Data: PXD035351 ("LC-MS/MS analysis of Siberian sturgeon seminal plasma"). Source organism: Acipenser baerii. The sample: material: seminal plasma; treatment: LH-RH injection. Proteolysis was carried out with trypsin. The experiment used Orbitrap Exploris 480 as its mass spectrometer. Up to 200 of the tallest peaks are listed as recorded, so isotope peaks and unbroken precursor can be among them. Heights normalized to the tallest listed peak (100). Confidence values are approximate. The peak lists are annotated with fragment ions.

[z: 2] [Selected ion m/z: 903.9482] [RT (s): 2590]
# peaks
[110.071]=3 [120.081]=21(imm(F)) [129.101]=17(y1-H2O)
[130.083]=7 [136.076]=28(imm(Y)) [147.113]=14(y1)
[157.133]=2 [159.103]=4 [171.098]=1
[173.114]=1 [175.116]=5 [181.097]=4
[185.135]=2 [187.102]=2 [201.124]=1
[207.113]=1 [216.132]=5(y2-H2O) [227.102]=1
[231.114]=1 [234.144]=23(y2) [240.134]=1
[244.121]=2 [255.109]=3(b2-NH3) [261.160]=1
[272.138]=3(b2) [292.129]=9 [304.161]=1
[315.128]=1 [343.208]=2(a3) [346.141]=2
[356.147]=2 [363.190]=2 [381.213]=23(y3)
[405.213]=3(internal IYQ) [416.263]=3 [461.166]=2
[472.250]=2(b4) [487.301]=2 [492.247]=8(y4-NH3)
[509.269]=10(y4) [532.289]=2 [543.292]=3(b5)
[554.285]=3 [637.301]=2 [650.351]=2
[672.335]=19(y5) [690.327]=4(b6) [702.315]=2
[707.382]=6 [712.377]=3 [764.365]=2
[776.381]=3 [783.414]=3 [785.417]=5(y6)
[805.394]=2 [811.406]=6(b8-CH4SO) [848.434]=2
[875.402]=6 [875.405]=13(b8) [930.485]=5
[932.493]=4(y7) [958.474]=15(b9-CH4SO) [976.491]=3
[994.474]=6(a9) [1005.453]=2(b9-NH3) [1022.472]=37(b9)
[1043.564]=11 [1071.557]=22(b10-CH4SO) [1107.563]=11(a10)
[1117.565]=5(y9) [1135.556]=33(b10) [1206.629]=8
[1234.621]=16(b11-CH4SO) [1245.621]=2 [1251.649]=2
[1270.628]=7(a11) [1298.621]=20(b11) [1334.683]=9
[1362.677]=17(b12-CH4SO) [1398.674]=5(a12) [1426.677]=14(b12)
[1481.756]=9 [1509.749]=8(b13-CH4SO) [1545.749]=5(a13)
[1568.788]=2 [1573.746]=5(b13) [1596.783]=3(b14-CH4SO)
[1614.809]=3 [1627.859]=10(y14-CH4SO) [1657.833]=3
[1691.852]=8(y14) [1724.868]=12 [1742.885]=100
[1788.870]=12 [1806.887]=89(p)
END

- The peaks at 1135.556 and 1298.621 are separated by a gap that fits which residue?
  The two peaks differ by 163.065; this matches tyrosine (Y), residue mass 163.063.

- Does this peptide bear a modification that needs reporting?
  Affirmative: oxidation on M6.

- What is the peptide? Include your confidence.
  * DRVTAM(ox)GQFIYQFSK - 99%

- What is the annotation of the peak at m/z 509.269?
  The peak at m/z 509.269 is y4: the last 4 residues (QFSK), charge 1+.

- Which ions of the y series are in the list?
  y1, y2, y3, y4, y5, y6, y7, y9 and y14.